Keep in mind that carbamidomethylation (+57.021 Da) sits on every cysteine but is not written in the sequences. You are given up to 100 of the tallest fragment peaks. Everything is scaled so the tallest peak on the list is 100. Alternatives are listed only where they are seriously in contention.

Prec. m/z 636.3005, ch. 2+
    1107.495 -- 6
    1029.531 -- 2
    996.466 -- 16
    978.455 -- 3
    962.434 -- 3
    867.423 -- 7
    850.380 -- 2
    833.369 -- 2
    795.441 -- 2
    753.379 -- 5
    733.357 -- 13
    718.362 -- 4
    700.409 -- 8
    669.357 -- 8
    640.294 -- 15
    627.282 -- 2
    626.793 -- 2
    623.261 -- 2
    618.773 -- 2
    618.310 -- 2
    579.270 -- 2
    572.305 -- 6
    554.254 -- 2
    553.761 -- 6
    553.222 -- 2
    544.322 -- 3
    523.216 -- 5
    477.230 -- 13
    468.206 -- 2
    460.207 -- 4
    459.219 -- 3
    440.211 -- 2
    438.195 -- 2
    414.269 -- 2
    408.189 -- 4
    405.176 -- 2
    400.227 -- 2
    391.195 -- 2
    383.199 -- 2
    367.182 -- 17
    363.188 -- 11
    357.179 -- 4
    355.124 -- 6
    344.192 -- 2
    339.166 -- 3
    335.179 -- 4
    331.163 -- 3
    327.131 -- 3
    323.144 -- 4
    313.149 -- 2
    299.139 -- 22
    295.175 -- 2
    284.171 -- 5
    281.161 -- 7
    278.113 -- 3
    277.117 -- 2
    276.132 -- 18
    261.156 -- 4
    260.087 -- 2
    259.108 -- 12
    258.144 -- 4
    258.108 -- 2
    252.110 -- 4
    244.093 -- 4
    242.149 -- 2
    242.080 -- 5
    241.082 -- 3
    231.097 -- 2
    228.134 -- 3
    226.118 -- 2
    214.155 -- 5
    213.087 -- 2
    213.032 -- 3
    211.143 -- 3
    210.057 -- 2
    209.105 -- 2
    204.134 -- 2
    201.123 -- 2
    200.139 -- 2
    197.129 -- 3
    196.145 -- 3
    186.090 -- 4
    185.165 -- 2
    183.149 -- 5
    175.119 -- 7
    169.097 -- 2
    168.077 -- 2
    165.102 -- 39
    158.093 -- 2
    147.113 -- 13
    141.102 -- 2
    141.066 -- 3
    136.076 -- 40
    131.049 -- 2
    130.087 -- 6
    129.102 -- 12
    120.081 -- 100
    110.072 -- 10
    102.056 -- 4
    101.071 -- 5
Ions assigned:
* 147.113 = y1 +K
* 363.188 = y3 +SE
* 477.230 = y4 +N
* 640.294 = y5 +Y
* 753.379 = y6 +L
* 867.423 = y7 +N
* 996.466 = y8 +E
* 276.132 = b2 +FQ
* 405.176 = b3 +E
* 129.102 = y1-H2O
* 130.087 = y1-NH3
* 258.144 = y2-H2O
* 459.219 = y4-H2O
* 460.207 = y4-NH3
* 623.261 = y5-NH3
* 978.455 = y8-H2O
* 553.761 = y9-H2O^2
* 554.254 = y9-NH3^2
* 259.108 = b2-NH3
* 200.139 = int. NL-CO
* 228.134 = int. NL
* 244.093 = int. EN
* 258.108 = int. QE
* 278.113 = int. YN
* 339.166 = int. ENL-H2O
* 357.179 = int. ENL
* 391.195 = int. NLY
* 101.071 = imm Q
* 102.056 = imm E
* 120.081 = imm F
* 136.076 = imm Y
First choice: FQENLYNSEK
ID confidence: 99%
Not ruled out: none found
Modified residues: none
Monoisotopic mass: 1270.5830 Da
Mass error: +2.7 ppm
Bond coverage: 7 of 9
Residues whose order the peaks leave open: F1-Q2, S8-E9

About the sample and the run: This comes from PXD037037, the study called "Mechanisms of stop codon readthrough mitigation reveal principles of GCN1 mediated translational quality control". Species in the dataset: Caenorhabditis elegans and Homo sapiens. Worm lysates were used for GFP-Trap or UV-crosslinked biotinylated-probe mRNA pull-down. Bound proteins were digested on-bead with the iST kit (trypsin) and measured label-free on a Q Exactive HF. Enzyme used for proteolysis: trypsin. Instrument = Q Exactive HF; fragmentation = HCD.